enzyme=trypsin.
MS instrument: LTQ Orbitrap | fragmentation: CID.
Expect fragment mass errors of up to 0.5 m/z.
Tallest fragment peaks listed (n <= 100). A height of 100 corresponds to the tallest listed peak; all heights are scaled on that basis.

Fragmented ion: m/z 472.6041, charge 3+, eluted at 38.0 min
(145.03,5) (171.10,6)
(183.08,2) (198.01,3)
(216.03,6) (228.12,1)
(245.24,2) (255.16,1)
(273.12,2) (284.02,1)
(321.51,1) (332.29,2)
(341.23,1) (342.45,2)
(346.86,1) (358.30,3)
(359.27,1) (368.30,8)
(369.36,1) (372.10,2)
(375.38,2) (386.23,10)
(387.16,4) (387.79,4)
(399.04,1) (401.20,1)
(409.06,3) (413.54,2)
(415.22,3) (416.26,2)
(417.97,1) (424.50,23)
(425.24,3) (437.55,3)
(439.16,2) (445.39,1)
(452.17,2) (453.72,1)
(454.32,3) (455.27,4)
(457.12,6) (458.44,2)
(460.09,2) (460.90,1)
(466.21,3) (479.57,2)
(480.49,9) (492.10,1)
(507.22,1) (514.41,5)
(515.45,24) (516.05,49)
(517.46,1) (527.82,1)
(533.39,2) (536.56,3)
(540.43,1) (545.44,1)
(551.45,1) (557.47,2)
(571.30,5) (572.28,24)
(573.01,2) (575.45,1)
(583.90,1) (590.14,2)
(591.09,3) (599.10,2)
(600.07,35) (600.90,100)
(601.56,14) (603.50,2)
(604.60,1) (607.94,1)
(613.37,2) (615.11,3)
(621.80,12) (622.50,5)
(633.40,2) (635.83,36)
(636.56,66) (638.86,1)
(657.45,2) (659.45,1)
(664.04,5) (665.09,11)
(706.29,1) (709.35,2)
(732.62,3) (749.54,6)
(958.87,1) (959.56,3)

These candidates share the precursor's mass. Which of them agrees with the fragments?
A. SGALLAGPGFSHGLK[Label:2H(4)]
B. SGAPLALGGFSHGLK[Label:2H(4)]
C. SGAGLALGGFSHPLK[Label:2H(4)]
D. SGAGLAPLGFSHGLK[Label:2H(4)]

Answer: D
Count of matched b and y ions: 15 for A, 15 for B, 15 for C and 20 for D.

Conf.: confident
Assigned peaks: 458.44 y4, 749.54 y7, 959.56 y9, 480.49 y9 2+, 516.05 y10 2+, 572.28 y11 2+, 600.90 y12 2+, 636.56 y13 2+, 665.09 y14 2+, 145.03 b2, 216.03 b3, 273.12 b4, 386.23 b5, 457.12 b6, 198.01 b3-H2O, 368.30 b5-H2O, 369.36 b5-H2O isotope